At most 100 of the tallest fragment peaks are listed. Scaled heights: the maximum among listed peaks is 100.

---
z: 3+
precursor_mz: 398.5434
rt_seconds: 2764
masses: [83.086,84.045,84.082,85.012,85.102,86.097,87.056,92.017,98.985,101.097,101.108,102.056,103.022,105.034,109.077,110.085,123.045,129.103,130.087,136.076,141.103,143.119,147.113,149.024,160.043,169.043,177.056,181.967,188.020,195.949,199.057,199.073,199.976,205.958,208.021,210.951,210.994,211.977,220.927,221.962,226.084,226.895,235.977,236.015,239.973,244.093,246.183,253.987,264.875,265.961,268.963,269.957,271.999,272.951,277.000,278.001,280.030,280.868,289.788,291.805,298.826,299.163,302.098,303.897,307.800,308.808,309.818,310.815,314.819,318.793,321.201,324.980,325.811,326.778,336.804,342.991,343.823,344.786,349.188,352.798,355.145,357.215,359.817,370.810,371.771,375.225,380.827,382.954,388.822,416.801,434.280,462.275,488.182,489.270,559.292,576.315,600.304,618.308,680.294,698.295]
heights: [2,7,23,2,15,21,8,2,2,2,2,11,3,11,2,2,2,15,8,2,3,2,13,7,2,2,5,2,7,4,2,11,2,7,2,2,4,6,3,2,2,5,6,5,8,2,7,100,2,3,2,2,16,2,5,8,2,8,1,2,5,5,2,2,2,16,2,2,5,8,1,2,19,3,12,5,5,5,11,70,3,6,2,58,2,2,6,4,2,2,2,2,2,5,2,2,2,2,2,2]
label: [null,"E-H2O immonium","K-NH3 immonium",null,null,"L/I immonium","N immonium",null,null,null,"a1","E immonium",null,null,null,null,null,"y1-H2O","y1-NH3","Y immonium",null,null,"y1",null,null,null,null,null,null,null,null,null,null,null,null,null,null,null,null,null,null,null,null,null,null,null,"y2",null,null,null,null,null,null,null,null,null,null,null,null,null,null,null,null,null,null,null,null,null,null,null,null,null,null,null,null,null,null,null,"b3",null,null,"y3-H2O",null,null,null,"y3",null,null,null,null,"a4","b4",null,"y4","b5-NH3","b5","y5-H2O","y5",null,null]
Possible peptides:
1. KYGLNENEVK (good, 90%)
Modifications: none; Calculated mass: 1192.6088 Da; Precursor error: -0.4 ppm; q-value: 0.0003; From protein: Eukaryotic translation initiation factor 3 subunit 8, putative (Tc00.1047053507611.310, Q4E3G1); Neutral mass: 1192.608 Da; Stretches of unproven order: K1-G3

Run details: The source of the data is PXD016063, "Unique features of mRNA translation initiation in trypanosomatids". The study's record names Leishmania tarentolae and Trypanosoma cruzi strain CL Brener. Peptides were generated by digestion with trypsin. Run on Q Exactive.